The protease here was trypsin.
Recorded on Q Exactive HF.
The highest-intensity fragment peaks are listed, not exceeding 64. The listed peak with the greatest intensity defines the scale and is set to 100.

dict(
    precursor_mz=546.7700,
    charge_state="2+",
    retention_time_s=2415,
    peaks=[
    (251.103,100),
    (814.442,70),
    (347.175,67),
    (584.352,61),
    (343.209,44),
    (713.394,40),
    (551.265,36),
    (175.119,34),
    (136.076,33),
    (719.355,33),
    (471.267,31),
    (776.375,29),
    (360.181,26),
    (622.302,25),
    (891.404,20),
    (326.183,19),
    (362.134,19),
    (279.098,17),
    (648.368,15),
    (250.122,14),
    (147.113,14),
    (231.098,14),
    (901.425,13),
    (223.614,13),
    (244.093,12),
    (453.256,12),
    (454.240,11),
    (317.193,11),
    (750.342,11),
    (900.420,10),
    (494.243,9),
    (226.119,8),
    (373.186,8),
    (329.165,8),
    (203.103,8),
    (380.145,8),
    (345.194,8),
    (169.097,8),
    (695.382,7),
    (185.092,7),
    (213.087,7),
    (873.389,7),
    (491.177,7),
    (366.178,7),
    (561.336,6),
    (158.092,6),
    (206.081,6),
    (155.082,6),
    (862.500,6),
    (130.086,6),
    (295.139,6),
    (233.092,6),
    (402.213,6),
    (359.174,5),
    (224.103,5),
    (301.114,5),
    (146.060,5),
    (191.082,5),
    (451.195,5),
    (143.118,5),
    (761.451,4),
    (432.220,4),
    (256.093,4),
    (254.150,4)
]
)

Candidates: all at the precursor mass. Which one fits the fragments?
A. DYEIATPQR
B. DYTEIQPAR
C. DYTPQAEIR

B, that is, DYTEIQPAR. The b and y ions that match come to 4 for A, 8 for B and 5 for C.

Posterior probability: 0.99
Fragment annotation: immonium Y at 136.076, y1-NH3 at 158.092, internal-PA at 169.097, y1 at 175.119, internal-TE-CO at 203.103, internal-TE-H2O at 213.087, internal-QP at 226.119, internal-TE at 231.098, a2 at 251.103, b2 at 279.098, y3-NH3 at 326.183, y3 at 343.209, b3-H2O at 362.134, b3 at 380.145, y4-H2O at 453.256, y4-NH3 at 454.240, y4 at 471.267, b4-H2O at 491.177, y5 at 584.352, y6-H2O at 695.382, y6 at 713.394, y7 at 814.442